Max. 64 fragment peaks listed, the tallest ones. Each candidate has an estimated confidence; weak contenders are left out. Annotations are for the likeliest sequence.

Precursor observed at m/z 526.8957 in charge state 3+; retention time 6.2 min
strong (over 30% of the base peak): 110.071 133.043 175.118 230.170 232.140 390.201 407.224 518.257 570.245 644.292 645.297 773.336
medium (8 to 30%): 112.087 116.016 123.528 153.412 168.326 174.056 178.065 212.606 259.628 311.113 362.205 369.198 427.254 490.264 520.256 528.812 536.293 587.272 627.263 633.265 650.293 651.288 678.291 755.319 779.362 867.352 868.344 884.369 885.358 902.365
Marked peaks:
175.118	y1
232.140	y2
369.198	y3
587.272	y4
644.292	y5
773.336	y6
390.201	b1
518.257	b2
678.291	b3
570.245	y4-NH3
627.263	y5-NH3
755.319	y6-H2O
884.369	y7-NH3
362.205	a1
490.264	a2
650.293	a3
110.071	immonium H
112.087	immonium R-NH3
133.043	immonium C(cam)
230.170	tag ion
Putative peptide: (+229.16)-C(+57.02)QC(+57.02)QEGW(+31.99)HGR [fairly high]
Formula: C60[13C]4H96N21[15N]O21S2
Monoisotopic mass: 1577.6666 Da
Bond coverage: 9 of 9
Residues the ladder does not order: none

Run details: Organism(s): Homo sapiens. Sample conditions: material: vitreous humor. The protein sample was treated with trypsin for digestion. Precursors were fragmented using HCD; instrument: Orbitrap Exploris 480.